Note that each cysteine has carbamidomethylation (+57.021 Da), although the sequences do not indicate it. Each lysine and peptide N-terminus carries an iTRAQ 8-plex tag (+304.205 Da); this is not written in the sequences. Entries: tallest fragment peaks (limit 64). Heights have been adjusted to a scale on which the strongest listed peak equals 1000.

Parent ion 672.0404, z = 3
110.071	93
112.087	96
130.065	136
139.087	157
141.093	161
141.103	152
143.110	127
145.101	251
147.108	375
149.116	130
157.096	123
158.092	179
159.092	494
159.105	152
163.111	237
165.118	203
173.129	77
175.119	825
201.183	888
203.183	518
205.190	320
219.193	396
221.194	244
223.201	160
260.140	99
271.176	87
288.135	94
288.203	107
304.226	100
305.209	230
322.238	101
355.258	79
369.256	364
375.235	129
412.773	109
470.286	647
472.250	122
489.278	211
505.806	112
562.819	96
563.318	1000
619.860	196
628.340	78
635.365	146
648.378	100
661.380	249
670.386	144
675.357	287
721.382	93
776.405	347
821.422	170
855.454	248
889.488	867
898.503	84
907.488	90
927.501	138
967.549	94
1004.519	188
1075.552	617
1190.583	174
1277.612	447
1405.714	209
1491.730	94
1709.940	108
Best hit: KSDADLTWNSLR (confident, 99%)
Mods: only the fixed ones; Chemical formula: C74[13C]14H144N24[15N]2O27; Theoretical neutral mass: 2013.1105 Da
Peak identities: 112.087: immonium R-NH3; 158.092: y1-NH3; 159.092: immonium W; 175.119: y1; 260.140: int TW-CO; 271.176: y2-NH3; 288.135: int TW; 288.203: y2; 369.256: b1²⁺; 375.235: y3; 412.773: b2²⁺; 470.286: b3²⁺; 472.250: y4-NH3; 489.278: y4; 505.806: b4²⁺; 563.318: b5²⁺; 619.860: b6²⁺; 661.380: b7-H2O²⁺; 670.386: b7²⁺; 675.357: y5; 776.405: y6; 855.454: b10-NH3²⁺; 889.488: y7; 1004.519: y8; 1075.552: y9; 1190.583: y10; 1277.612: y11

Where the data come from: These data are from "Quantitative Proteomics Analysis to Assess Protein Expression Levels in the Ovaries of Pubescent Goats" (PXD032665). Biological source: Capra hircus. The sample: strain: Anhui white goat; material: ovary; itraq mix: prepubertal and pubertal ovaries. Protease used: trypsin. Which instrument? Q Exactive HF.